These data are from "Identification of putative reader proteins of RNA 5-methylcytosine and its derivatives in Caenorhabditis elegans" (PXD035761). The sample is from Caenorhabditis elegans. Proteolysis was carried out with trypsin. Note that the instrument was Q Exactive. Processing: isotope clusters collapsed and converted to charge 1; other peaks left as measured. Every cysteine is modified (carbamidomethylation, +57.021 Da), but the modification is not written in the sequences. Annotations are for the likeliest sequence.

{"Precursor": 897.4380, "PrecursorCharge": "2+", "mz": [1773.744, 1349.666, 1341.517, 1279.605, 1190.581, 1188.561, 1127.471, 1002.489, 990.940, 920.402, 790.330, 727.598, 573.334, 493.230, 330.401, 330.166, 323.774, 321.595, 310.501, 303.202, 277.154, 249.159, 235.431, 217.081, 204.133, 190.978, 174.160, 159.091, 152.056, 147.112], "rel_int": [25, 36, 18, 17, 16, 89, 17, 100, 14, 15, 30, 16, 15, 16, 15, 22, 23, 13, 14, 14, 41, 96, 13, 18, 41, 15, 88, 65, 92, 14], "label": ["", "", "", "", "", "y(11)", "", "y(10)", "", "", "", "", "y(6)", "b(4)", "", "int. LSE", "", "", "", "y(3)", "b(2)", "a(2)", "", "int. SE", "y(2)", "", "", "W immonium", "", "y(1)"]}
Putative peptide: YLSELWDANEGNVVGK - secure
Modified residues: none; Elemental formula: C80H120N20O27; Monoisotopic mass: 1792.8632 Da; Precursor mass error: -1.0 ppm; Share of listed intensity explained: 53%; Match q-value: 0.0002; Source protein: General transcription factor IIF subunit 2 (gtf-2f2, Q8MYM8); Organism: Caenorhabditis elegans; Measured neutral mass: 1792.861 Da